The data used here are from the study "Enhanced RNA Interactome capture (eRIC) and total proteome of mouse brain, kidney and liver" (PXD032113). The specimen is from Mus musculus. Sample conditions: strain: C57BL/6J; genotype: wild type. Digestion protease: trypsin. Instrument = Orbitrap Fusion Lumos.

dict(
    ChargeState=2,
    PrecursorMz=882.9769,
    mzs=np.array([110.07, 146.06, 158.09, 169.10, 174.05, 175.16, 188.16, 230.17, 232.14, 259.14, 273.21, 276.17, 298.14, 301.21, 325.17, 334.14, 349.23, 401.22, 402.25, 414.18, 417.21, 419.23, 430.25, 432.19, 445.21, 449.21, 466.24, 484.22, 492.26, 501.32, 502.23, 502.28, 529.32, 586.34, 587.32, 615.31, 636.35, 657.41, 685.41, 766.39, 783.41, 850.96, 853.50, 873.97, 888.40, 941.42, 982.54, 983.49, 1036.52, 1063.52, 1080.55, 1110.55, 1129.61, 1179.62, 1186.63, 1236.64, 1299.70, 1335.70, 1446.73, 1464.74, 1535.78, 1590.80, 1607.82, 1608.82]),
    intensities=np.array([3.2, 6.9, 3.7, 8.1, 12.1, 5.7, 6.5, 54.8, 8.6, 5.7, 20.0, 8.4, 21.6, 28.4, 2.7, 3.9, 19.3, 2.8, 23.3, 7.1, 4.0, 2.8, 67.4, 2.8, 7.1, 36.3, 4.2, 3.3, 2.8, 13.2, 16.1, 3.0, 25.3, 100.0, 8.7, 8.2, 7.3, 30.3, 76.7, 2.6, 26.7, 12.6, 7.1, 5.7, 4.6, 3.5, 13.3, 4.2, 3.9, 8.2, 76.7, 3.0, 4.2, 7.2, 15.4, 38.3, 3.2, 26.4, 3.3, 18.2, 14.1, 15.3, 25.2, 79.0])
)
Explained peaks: y2 +TR = 276.17; y3 +W[Trp->Kynurenin] = 466.24; y5 +GI = 636.35; y6 +F = 783.41; y8 +AE = 983.49; y9 +P = 1080.55; y10 +V = 1179.62; y11 +G = 1236.64; y12 +V = 1335.70; y13 +E = 1464.74; b1 +[TMT6plex]-A = 301.21; b2 +E = 430.25; b3 +V = 529.32; b4 +G = 586.34; b5 +V = 685.41; b7 +PA = 853.50; b8 +E = 982.54; b9 +F = 1129.61; b10 +G = 1186.63; b11 +I = 1299.70; y1-NH3 = 158.09; y2-NH3 = 259.14; y3-NH3 = 449.21; y6-NH3 = 766.39; y9-NH3 = 1063.52; y13-H2O = 1446.73; a1 = 273.21; a2 = 402.25; a3 = 501.32; a5 = 657.41; prec-H2O 2+ = 873.97; internal PA = 169.10; internal PAE = 298.14; internal EFG = 334.14; internal PAEF = 445.21; internal PAEFG = 502.23; internal PAEFGI = 615.31; whole tag = 230.17
Interpretation: [TMT6plex]-AEVGVPAEFGIW[Trp->Kynurenin]TR (probable, 90%)
PTMs: a TMT 6/10/11-plex tag on the N-terminus and oxidation to kynurenine on W12
Calculated monoisotopic mass: 1763.9409 Da
Mass error: -1.0 ppm
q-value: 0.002
Order not shown by the fragments: T13-R14